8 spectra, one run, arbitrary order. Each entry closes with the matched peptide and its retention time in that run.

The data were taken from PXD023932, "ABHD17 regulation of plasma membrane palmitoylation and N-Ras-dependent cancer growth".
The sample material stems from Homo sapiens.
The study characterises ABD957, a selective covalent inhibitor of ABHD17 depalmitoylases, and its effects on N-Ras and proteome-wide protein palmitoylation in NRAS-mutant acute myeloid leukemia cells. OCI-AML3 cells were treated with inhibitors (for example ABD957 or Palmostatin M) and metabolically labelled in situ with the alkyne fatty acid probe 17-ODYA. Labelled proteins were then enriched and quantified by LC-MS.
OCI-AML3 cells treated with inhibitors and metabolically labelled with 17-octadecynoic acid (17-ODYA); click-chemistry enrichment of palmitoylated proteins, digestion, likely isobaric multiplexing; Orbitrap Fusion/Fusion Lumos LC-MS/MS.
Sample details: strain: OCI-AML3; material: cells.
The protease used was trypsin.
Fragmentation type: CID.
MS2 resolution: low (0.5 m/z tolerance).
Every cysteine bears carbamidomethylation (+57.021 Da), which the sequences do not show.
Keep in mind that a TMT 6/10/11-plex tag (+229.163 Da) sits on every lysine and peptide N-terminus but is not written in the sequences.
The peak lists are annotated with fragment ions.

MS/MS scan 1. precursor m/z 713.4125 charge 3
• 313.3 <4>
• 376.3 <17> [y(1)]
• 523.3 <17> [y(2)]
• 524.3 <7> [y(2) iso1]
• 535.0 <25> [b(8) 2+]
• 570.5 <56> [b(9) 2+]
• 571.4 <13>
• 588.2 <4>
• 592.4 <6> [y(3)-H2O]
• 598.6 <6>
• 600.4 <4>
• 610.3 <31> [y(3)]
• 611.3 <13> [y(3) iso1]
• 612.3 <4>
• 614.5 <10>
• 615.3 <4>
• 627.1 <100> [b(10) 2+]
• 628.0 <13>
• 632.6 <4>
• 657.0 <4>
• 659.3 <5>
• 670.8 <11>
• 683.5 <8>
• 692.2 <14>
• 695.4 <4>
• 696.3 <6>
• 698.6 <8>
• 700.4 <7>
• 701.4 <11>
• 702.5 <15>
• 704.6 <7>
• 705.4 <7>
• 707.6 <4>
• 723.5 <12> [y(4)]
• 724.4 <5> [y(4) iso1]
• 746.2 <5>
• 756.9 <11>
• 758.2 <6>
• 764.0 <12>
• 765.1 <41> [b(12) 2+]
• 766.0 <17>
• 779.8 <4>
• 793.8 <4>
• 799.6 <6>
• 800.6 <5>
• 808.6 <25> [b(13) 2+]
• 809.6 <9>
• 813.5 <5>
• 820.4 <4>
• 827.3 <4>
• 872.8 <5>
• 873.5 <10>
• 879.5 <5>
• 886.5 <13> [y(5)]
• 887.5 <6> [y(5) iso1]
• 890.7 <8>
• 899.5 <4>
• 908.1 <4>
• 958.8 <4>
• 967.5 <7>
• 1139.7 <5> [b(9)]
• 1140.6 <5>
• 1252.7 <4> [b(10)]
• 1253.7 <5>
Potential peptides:
1. LPETIDLGALYLSM[Oxidation]K, confident, 99%
Elution time: 149.4 minutes

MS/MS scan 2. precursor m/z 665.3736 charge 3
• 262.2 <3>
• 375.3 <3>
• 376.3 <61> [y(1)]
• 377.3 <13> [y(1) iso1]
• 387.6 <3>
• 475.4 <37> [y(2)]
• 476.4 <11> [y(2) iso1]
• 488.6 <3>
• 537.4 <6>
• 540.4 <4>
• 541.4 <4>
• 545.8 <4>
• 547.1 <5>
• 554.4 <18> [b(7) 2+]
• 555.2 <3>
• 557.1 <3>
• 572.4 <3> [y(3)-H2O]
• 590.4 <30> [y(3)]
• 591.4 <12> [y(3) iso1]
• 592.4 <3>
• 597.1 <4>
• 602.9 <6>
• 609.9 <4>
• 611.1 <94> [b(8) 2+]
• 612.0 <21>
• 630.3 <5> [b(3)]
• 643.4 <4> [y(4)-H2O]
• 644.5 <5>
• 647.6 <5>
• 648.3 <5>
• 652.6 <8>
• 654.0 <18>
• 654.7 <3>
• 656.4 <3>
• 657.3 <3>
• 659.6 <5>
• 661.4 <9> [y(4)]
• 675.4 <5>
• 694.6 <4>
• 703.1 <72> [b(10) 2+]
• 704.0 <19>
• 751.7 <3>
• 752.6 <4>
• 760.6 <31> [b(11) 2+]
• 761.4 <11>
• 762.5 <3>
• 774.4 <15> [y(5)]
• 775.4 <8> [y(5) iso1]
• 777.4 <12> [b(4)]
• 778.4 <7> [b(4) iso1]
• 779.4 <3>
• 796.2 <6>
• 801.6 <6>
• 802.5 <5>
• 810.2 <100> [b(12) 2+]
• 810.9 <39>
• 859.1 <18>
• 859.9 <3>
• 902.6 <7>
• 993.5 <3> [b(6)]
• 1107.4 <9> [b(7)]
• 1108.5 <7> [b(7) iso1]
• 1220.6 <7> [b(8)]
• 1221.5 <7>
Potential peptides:
1. WDVFSENLLADVK, confident, 99%
Elution time: 154.6 minutes

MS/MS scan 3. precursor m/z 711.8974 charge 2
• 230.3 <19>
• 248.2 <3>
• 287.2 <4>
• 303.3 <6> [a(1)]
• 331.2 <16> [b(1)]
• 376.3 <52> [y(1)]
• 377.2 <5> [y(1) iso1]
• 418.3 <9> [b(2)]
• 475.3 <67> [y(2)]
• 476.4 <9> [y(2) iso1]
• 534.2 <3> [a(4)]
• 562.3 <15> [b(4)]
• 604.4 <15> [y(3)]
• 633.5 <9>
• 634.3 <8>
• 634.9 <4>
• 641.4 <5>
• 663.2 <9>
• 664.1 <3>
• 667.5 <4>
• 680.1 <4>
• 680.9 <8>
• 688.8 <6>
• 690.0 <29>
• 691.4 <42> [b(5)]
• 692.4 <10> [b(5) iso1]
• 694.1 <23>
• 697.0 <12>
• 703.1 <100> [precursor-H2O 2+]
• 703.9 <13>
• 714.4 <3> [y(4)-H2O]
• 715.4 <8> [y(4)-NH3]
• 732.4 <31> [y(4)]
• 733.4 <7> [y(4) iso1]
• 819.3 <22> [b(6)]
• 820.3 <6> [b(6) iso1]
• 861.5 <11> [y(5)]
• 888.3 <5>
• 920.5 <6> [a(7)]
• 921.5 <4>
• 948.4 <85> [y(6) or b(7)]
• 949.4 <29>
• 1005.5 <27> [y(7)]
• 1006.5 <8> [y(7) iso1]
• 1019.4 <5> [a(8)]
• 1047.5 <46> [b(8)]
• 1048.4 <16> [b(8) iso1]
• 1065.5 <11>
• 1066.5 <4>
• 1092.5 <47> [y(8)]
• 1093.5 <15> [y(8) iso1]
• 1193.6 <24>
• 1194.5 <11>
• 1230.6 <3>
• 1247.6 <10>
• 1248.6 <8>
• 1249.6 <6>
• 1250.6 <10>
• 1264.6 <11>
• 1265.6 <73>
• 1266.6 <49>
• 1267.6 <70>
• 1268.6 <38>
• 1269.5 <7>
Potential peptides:
1. TSGSEQEVK, confident, 99%
Elution time: 50.9 minutes

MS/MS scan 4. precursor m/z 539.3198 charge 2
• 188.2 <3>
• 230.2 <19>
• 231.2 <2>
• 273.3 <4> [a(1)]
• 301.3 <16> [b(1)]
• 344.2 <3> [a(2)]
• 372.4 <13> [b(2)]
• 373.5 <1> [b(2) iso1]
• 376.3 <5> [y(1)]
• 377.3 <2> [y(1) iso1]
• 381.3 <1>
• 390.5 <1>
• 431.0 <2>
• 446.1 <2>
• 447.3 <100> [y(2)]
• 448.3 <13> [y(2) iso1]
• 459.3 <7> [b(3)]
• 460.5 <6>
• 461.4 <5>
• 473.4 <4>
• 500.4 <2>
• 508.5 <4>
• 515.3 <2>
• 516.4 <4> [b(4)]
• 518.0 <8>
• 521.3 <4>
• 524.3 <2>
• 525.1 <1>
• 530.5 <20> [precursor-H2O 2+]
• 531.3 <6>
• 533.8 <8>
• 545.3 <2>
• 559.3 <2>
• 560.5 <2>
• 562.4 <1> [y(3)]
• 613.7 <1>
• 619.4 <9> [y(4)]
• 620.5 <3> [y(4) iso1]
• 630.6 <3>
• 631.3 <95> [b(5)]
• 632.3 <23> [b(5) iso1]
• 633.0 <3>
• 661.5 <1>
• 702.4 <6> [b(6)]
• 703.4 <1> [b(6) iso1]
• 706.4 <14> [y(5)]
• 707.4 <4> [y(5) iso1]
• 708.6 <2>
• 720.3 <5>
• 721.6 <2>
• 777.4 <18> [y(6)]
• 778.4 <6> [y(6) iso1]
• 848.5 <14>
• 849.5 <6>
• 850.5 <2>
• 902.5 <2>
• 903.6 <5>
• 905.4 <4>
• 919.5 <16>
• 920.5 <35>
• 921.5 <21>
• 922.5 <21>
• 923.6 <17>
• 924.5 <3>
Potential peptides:
1. AASGDAK, confident, 99%
Elution time: 30.5 minutes

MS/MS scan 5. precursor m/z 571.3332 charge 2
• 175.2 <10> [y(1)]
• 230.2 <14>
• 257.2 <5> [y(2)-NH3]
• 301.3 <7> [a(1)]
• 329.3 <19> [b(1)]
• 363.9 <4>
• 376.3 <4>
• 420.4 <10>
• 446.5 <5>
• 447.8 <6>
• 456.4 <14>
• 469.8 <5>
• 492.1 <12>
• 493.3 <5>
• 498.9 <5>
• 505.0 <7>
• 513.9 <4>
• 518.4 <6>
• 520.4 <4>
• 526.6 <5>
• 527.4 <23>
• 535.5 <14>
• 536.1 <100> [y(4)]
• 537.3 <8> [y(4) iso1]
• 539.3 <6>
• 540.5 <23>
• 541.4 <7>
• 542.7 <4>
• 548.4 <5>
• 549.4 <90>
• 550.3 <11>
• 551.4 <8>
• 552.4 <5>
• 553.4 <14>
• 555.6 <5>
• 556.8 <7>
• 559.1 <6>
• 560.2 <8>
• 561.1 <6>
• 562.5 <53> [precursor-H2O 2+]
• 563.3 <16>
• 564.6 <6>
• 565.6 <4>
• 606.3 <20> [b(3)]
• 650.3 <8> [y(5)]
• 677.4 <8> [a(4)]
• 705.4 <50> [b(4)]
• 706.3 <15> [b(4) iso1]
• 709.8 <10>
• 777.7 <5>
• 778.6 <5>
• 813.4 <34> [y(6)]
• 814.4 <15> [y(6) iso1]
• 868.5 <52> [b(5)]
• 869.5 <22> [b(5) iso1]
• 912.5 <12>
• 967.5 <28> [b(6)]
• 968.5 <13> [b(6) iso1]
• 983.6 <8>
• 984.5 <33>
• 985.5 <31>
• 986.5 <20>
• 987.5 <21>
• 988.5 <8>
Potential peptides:
1. VYNVYVR, confident, 99%
Elution time: 84.4 minutes

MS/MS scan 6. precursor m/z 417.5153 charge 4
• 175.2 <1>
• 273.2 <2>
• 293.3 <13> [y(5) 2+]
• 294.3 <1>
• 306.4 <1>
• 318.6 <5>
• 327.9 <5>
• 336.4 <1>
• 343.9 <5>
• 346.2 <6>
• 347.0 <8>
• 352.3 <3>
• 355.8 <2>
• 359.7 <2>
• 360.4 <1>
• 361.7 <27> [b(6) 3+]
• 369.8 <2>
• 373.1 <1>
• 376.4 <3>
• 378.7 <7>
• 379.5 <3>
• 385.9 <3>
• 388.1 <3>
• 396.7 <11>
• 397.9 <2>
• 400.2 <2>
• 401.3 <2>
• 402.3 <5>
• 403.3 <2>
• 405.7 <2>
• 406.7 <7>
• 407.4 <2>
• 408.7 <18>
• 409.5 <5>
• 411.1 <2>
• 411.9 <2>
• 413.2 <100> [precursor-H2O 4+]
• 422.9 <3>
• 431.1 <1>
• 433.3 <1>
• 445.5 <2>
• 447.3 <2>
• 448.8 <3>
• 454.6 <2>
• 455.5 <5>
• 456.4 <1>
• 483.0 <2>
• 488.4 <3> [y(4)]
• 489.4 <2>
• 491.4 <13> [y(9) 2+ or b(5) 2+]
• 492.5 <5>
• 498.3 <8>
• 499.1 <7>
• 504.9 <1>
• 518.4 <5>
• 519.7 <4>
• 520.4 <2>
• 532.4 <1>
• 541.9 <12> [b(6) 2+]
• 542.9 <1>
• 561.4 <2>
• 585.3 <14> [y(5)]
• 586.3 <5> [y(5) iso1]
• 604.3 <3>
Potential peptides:
1. KVASHTPSLLR, confident, 99%
Elution time: 74.8 minutes

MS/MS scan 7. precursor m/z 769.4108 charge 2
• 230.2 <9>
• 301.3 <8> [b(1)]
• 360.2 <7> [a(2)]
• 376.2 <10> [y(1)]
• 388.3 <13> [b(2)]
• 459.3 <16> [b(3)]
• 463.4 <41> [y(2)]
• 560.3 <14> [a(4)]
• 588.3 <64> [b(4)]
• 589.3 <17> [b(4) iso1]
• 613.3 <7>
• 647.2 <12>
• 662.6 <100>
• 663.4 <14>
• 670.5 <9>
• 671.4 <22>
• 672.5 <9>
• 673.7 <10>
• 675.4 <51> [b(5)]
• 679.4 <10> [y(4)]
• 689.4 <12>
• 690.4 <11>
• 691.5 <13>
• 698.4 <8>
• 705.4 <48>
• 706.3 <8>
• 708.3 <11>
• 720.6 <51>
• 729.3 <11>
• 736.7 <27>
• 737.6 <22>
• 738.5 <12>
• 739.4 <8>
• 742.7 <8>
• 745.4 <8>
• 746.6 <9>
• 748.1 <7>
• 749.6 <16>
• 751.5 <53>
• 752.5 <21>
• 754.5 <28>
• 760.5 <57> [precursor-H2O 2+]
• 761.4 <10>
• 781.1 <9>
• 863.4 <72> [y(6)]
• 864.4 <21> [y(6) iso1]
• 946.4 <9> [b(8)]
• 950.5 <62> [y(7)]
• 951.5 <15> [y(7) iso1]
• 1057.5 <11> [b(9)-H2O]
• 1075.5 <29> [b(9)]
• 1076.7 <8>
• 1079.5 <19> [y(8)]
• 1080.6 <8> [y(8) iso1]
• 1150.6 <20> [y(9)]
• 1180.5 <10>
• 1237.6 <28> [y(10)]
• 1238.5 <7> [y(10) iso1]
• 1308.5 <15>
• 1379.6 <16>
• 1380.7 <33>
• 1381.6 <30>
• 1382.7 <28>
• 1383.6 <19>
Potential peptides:
1. ASAESPSSESK, confident, 99%
Elution time: 43.6 minutes

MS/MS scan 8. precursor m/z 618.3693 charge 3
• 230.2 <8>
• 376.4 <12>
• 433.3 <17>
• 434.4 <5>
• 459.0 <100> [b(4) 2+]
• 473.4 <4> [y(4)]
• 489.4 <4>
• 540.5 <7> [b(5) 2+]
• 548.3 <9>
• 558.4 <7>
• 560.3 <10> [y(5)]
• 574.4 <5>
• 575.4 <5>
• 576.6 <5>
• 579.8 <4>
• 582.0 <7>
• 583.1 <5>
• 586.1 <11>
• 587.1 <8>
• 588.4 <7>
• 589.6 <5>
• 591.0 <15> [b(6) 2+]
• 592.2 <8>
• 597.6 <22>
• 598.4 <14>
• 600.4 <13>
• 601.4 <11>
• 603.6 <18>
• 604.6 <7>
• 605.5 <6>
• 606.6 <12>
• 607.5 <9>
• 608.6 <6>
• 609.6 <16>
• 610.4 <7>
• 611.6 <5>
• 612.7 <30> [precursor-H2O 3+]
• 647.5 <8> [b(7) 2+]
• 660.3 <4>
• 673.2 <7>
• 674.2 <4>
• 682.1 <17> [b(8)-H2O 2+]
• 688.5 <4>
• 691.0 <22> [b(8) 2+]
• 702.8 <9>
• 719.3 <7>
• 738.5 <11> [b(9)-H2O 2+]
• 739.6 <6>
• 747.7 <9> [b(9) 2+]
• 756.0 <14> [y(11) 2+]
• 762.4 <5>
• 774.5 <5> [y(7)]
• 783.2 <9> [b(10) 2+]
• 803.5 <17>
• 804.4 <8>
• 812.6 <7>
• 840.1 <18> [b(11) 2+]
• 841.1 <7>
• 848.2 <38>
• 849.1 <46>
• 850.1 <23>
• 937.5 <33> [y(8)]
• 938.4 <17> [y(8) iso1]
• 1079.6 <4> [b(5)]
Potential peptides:
1. IKTDYTLSIANR, confident, 99%
Elution time: 97.6 minutes